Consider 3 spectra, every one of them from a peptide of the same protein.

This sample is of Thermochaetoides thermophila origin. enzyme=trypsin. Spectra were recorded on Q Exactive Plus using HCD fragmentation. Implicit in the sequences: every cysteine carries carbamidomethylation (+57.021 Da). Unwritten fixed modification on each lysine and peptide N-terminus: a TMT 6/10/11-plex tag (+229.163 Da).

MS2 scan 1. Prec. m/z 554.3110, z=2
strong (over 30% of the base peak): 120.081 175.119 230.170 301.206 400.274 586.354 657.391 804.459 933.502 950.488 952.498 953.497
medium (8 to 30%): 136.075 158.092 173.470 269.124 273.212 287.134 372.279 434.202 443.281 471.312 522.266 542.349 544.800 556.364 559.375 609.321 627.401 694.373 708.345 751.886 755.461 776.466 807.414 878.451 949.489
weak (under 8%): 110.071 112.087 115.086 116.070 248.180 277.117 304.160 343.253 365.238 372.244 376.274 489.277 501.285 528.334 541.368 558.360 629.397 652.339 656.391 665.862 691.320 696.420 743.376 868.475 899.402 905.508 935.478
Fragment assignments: 175.119 = y(1) +R; 304.160 = y(2) +E; 522.266 = y(4) +AF; 708.345 = y(5) +W; 807.414 = y(6) +V; 301.206 = b(1) +A; 400.274 = b(2) +V; 586.354 = b(3) +W; 657.391 = b(4) +A; 804.459 = b(5) +F; 933.502 = b(6) +E; 158.092 = y(1)-NH3; 287.134 = y(2)-NH3; 434.202 = y(3)-NH3; 691.320 = y(5)-NH3; 273.212 = a(1); 372.279 = a(2); 558.360 = a(3); 629.397 = a(4); 776.466 = a(5); 905.508 = a(6); 277.117 = FE internal; 112.087 = imm. R-NH3; 120.081 = imm. F; 230.170 = cleaved tag
Call: AVWAFER (99%)

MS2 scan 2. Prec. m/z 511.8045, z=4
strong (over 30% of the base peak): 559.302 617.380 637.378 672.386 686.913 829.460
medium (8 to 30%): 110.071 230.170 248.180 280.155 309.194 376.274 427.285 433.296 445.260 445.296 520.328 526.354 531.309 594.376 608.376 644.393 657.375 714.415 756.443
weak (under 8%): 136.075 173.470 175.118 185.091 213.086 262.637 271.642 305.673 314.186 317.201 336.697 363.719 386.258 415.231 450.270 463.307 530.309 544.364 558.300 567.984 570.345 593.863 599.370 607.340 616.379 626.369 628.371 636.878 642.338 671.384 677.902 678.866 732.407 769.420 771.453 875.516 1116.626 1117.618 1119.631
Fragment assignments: 376.274 = y(1) +K; 433.296 = y(2) +G; 520.328 = y(3) +S; 617.380 = y(4) +P; 309.194 = y(4) 2+; 732.407 = y(5) +D; 829.460 = y(6) +P; 415.231 = y(6) 2+; 593.863 = y(7) 2+ +K; 637.378 = y(8) 2+ +S; 686.913 = y(9) 2+ +V; 317.201 = b(1) +S; 445.260 = b(2) +Q; 559.302 = b(3) +N; 672.386 = b(4) +L; 771.453 = b(5) +V; 608.376 = b(7) 2+ +SK; 714.415 = b(9) 2+ +PD; 599.370 = y(4)-H2O; 628.371 = y(8)-H2O 2+; 677.902 = y(9)-H2O 2+; 531.309 = a(3); 644.393 = a(4); 185.091 = PS internal; 213.086 = PD internal; 427.285 = SK-H2O internal; 445.296 = SK internal; 526.354 = VSK-H2O internal; 544.364 = VSK internal; 570.345 = KPD internal; 657.375 = SKPD internal; 230.170 = cleaved tag
Call: SQNLVSKPDPSGK (99%)

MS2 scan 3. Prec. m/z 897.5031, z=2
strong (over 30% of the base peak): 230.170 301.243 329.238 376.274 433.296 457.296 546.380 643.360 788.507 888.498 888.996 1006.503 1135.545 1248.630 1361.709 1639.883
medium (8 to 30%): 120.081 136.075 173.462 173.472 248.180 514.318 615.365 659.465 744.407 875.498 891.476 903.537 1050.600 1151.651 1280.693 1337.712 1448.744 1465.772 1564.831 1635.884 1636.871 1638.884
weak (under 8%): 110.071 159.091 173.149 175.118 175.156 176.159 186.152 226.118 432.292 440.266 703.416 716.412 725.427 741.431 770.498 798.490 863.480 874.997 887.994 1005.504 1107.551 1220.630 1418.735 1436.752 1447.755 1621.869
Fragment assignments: 376.274 = y(1) +K; 433.296 = y(2) +G; 546.380 = y(3) +I; 659.465 = y(4) +L; 788.507 = y(5) +E; 903.537 = y(6) +D; 1050.600 = y(7) +F; 1151.651 = y(8) +T; 1280.693 = y(9) +E; 1337.712 = y(10) +G; 1465.772 = y(11) +Q; 329.238 = b(1) +V; 457.296 = b(2) +Q; 514.318 = b(3) +G; 643.360 = b(4) +E; 744.407 = b(5) +T; 891.476 = b(6) +F; 1006.503 = b(7) +D; 1135.545 = b(8) +E; 1248.630 = b(9) +L; 1361.709 = b(10) +I; 1418.735 = b(11) +G; 770.498 = y(5)-H2O; 1447.755 = y(11)-H2O; 1448.744 = y(11)-NH3; 440.266 = b(2)-NH3; 301.243 = a(1); 615.365 = a(4); 716.412 = a(5); 863.480 = a(6); 1107.551 = a(8); 1220.630 = a(9); 888.498 = precursor-H2O 2+; 888.996 = precursor-NH3 2+; 120.081 = imm. F; 230.170 = cleaved tag
Call: VQGETFDELIGK (99%)

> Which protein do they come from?
Xylulose kinase (CTHT_0022560, G0S4E8, Chaetomium thermophilum).

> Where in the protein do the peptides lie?
SQNLVSKPDPSGK (447-459), AVWAFER (511-517), VQGETFDELIGK (518-529).

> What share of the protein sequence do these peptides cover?
32 of the 573 residues, or 6%.